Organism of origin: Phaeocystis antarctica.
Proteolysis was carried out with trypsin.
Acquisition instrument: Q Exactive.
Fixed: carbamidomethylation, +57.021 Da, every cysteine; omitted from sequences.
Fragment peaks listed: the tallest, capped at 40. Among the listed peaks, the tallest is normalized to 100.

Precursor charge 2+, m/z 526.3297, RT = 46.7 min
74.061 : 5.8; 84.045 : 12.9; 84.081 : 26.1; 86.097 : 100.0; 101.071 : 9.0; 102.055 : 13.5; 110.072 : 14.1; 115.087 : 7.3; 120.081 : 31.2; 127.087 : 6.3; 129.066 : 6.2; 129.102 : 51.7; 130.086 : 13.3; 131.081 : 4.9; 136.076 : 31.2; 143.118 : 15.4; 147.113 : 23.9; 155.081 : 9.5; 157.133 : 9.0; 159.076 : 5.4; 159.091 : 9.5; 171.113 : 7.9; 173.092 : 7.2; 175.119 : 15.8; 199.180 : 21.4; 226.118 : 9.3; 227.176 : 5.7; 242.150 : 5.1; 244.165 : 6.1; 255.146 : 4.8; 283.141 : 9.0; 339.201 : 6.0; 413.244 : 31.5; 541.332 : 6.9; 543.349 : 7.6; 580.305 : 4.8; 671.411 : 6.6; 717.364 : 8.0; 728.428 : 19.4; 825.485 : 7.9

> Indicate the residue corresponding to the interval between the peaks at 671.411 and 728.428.
Gap of 57.017 observed, consistent with residue mass 57.021 for glycine (G).

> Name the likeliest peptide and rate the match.
LIPGGAPSLVK - confident

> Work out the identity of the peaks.
84.08 [K-NH3 immonium], 86.10 [L/I immonium], 129.10 [y1-H2O], 130.09 [y1-NH3], 147.11 [y1], 199.18 [a2], 226.12 [int. GAP], 227.18 [b2], 283.14 [int. PGGA], 413.24 [y9^2+], 543.35 [y5], 671.41 [y7], 728.43 [y8], 825.49 [y9]

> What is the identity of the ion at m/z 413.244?
m/z 413.244 corresponds to y9^2+, i.e. the last 9 residues (PGGAPSLVK), charge 2+.

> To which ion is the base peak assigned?
The peak at m/z 86.097 is the ion L/I immonium, which here means the immonium ion of leucine or isoleucine.